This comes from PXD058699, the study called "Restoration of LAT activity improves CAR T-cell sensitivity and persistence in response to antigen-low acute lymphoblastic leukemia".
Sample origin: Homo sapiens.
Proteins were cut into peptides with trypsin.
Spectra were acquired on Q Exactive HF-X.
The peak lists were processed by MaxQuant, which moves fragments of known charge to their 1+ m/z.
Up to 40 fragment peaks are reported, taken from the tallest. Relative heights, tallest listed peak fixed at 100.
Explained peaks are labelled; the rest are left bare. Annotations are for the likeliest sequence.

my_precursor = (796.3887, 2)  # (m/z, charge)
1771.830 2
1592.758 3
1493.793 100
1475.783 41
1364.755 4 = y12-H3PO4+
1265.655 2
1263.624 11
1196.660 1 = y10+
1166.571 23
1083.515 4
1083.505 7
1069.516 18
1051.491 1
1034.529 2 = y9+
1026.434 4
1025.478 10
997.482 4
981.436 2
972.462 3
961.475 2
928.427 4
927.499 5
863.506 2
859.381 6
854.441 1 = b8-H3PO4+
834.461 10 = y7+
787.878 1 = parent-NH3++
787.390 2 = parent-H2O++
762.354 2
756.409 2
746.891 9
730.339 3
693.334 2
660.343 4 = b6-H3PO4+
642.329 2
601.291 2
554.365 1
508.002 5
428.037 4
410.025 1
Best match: EVS[Phospho]R[Label:13C(6)]AEPPMSLQR[Label:13C(6)]
Posterior probability: 90%
Bond coverage: 3 of 12
Species: Homo sapiens
Order taken from the database: E1-S3, A5-E6, P7-R13